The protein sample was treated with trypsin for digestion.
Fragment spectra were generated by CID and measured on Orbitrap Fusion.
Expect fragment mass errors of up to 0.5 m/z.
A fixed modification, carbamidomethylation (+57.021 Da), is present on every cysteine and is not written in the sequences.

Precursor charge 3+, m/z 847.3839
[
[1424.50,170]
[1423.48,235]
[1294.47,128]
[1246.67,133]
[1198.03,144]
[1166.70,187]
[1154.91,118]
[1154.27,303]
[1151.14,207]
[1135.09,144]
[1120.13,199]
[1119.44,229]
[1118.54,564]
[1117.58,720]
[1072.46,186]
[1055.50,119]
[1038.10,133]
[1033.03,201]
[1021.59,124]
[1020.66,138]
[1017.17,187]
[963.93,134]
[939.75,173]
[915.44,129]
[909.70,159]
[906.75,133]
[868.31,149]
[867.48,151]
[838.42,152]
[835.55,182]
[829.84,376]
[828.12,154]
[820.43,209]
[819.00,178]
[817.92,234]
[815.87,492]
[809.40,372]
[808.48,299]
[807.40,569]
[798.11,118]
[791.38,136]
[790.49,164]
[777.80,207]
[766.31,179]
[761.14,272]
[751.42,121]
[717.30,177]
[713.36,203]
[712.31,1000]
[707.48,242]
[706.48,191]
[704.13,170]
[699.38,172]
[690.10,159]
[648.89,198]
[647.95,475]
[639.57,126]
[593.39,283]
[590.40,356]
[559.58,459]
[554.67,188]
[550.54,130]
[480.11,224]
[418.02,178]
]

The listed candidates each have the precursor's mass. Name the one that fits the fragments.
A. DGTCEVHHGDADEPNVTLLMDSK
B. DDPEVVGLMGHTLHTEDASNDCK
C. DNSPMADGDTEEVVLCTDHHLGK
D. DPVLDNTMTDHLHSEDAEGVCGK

Option A: DGTCEVHHGDADEPNVTLLMDSK. A count of matched b and y ions gives 21 for A, 4 for B, 6 for C and 6 for D.

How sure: very strong, 99%
Assignments:
* 480.11 = y4+
* 554.67 = b10++
* 559.58 = y10++
* 590.40 = b11++
* 593.39 = y5+
* 647.95 = b12++
* 706.48 = y6+
* 712.31 = b13++
* 717.30 = y13++
* 807.40 = y7+
* 808.48 = y7+ M+1
* 809.40 = y22+++ or b15-NH3++
* 817.92 = b15++
* 867.48 = b16++
* 1020.66 = y9+
* 1117.58 = y10+
* 1118.54 = y10+ M+1
* 1154.27 = b21++
* 1246.67 = y11+
* 1294.47 = b12+
* 1423.48 = b13+
* 1424.50 = b13+ M+1